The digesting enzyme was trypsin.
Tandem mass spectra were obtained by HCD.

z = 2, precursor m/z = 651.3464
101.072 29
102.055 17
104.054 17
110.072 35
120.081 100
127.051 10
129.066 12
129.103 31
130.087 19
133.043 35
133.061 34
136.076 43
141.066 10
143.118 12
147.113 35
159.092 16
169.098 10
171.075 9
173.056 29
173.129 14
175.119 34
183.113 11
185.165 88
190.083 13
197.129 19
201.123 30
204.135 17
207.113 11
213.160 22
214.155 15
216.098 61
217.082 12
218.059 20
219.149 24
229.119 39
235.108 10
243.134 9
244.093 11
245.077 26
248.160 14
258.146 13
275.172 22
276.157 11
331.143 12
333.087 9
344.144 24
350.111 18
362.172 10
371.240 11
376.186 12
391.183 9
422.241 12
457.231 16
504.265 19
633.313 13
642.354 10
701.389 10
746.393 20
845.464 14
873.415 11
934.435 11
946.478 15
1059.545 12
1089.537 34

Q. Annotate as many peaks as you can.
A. immonium E 102.055 | y1-H2O 129.103 | y1-NH3 130.087 | y1 147.113 | a2 185.165 | b2 213.160 | y2-H2O 258.146 | y2 276.157 | int VDE 344.144 | y3 391.183 | b4 457.231 | y4 504.265 | y5 633.313 | y6 746.393 | y7 845.464 | y9 1089.537

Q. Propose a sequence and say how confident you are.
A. LVDEVIELDEK (99%)

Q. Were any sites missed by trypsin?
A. It has none.